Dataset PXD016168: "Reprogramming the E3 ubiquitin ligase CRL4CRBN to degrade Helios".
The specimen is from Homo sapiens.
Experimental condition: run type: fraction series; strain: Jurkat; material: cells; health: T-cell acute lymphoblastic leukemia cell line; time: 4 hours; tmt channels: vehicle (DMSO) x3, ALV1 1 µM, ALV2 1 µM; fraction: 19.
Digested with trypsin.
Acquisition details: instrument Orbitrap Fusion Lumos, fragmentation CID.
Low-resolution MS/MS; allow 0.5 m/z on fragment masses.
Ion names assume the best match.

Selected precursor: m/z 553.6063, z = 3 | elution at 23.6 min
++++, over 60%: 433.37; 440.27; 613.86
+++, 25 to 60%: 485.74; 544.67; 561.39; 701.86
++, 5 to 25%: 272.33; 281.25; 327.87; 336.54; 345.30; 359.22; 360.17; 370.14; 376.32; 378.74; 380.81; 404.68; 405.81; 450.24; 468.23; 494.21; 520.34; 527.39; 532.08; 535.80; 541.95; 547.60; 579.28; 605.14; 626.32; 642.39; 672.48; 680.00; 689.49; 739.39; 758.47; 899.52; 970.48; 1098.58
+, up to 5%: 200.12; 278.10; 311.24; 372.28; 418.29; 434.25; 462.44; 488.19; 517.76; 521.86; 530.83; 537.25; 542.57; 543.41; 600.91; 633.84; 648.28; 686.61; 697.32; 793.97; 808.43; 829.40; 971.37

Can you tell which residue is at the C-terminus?
Lysine, K.

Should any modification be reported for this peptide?
Yes; a TMT 6/10/11-plex tag on the N-terminus, carbamidomethylation on C4, carbamidomethylation on C5 and a TMT 6/10/11-plex tag on K10.

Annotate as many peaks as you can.
376.32 is y1 +K[+229.1629] | 433.37 is y2 +G | 561.39 is y3 +Q | 281.25 is y3(2+) | 689.49 is y4 +Q | 380.81 is y5(2+) +A | 345.30 is b1 +[+229.1629]-D | 579.28 is b3 +AY | 739.39 is b4 +C[+57.0215] | 899.52 is b5 +C[+57.0215] | 450.24 is b5(2+) | 970.48 is b6 +A | 485.74 is b6(2+) | 1098.58 is b7 +Q | 613.86 is b8(2+) +Q | 642.39 is b9(2+) +G | 543.41 is y3-18 | 672.48 is y4-17 | 434.25 is y2 M+1 | 971.37 is b6 M+1

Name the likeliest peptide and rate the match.
[+229.1629]-DAYC[+57.0215]C[+57.0215]AQQGK[+229.1629], high

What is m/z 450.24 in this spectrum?
At m/z 450.24 the ion is b5(2+), which denotes the first 5 residues (DAYCC), charge 2+.

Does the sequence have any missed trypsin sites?
None.

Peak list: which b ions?
b1, b3, b4, b5, b6, b7, b8 and b9.

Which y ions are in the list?
y1, y2, y3, y4 and y5.